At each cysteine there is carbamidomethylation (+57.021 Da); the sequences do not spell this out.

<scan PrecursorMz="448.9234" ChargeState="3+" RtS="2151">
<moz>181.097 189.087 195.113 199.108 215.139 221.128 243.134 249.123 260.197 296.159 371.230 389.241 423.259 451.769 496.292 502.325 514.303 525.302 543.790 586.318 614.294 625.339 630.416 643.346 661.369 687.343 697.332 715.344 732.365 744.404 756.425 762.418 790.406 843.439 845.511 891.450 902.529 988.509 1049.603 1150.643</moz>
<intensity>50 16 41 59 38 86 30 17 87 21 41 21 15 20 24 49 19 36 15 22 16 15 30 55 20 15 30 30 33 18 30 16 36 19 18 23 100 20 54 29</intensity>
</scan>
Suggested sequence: PPTFGGGTKLEIK (prob. 0.99)
PTMs: none
Molecular formula: C62H101N15O18
Monoisotopic mass: 1343.7449 Da
Precursor mass error: +2.6 ppm
Cleavages seen: 9 of 12
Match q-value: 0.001
Measured neutral mass: 1343.748 Da
Peptide ends: one end was not made by the enzyme
Order not fixed by the main ion series: I12-K13
What each peak is:
internal PT-18 181.097
b2 195.113
internal PT 199.108
internal LE-28 215.139
internal TF-28 221.128
internal LE 243.134
internal TF 249.123
y2 260.197
b3 296.159
y3-18 371.230
y3 389.241
y8^2 423.259
y9^2 451.769
y4 502.325
y10^2 525.302
b7 614.294
y5 630.416
a8 687.343
b8-18 697.332
b8 715.344
b9 843.439
y8 845.511
y9 902.529
y10 1049.603
y11 1150.643

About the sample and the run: Digestion protease: trypsin. Mass spectrometer: Q Exactive. Fragmentation method: HCD.